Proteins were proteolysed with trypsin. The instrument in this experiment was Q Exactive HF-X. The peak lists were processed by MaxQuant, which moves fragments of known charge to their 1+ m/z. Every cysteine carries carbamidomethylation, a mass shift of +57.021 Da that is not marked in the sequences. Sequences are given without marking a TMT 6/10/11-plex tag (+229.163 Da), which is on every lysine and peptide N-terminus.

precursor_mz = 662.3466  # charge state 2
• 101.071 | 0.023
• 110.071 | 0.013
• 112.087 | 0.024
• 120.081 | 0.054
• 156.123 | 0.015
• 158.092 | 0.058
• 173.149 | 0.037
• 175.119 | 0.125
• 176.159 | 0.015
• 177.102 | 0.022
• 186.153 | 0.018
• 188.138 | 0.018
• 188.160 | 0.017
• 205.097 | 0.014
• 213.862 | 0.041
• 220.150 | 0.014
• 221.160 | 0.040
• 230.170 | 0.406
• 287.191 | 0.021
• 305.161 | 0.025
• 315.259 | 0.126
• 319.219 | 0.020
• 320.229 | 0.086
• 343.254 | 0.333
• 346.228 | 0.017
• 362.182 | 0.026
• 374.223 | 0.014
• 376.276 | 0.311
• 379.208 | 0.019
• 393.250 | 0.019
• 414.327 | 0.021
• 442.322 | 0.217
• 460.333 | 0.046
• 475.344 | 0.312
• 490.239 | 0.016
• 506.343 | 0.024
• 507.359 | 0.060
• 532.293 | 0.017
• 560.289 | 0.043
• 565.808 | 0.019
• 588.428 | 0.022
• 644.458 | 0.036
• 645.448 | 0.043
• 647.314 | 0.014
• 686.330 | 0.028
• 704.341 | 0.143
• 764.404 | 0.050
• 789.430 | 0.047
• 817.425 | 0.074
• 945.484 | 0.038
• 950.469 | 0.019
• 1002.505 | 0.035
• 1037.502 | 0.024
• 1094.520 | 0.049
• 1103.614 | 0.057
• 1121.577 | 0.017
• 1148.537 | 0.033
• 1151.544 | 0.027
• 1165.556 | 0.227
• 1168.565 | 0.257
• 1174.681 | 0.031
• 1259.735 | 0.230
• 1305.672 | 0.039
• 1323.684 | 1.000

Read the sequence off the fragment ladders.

The precursor is at m/z 662.3466, its charge is 2+, and its neutral mass is 1322.679 Da.

y series, read from the C-terminus, starting from water plus a proton (19.018):
y1 175.119: +156.101 = R
y3 379.208: +204.089 = a gap that may be F + G (this step gives no order)
y? 764.404: +385.196 = an open gap
y? 950.469: +186.065 = a gap that may be W, or A + D, or E + G (this step gives no order)
y? 1037.502: +87.033 = S
How far from the last y ion to MH+? 286.18 = G with the terminal +229.16

b ions, from the N-terminus, starting at a proton (1.007):
b1 287.191: +286.184 = G with the terminal +229.16
b2 374.223: +87.032 = S
b? 560.289: +186.066 = a gap that may be W, or A + D, or E + G (this step gives no order)
b? 647.314: +87.025 = S
b? 704.341: +57.027 = G
b? 817.425: +113.084 = L/I
b? 945.484: +128.059 = Q
b? 1002.505: +57.021 = G
From the final b ion to the whole peptide (MH+ minus water): 303.17 = a gap that may be F + R (this step gives no order)

Between the cleavages of b 1002.505 and y 175.119, by the precursor mass: 147.07 = F

Sequence with mass gaps: GS[186.066 Da]SGLQGFR. L is written for L/I.

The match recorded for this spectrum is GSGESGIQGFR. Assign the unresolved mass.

186.066 = GE (calculated 186.064)
Peptide mass: 1322.678 Da (calculated).

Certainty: 0.99
Explained peaks:
ion	m/z
imm Q	101.071
imm R-NH3	112.087
imm F	120.081
y1-NH3	158.092
y1	175.119
cleaved tag	230.170
b1	287.191
y2-NH3	305.161
a2	346.228
y3-NH3	362.182
b2	374.223
y3	379.208
y4-NH3	490.239
a4	532.293
b4	560.289
b5	647.314
b6-H2O	686.330
b6	704.341
y7	764.404
a7	789.430
b7	817.425
b8	945.484
y9	950.469
b9	1002.505
y10	1037.502
precursor	1323.684